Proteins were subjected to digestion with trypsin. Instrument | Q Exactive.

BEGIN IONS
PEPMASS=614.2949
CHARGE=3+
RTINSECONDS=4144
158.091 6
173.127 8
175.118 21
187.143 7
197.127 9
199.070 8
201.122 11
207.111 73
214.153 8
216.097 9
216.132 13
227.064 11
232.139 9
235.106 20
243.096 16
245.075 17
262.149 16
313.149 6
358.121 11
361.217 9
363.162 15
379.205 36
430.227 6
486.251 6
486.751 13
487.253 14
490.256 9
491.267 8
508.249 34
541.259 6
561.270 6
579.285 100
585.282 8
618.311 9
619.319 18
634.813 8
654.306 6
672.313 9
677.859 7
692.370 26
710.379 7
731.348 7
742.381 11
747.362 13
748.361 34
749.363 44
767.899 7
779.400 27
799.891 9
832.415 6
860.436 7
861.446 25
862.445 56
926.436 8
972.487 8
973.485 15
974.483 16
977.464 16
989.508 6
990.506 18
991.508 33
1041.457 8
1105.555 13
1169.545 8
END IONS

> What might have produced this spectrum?
[Acetyl]-AEDSKVKDM[Oxidation]SLAEFGR
Probability correct: 0.99

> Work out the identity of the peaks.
{"y1-NH3": 158.091, "y1": 175.118, "y2": 232.139, "b2": 243.096, "b3": 358.121, "y3": 379.205, "internal DSKV": 430.227, "y4": 508.249, "y5-H2O": 561.270, "y5": 579.285, "y10++": 585.282, "y11++": 634.813, "b6-H2O": 654.306, "b6": 672.313, "y6": 692.370, "y13-CH4SO++": 710.379, "y13++": 742.381, "y7": 779.400, "y14++": 799.891, "y8": 926.436, "y9-CH4SO": 977.464, "y9": 1041.457, "y10-CH4SO": 1105.555, "y10": 1169.545}

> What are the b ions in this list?
b2, b3 and b6.

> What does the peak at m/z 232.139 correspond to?
The peak at m/z 232.139 comes from y2, that is, the last 2 residues (GR), charge 1+.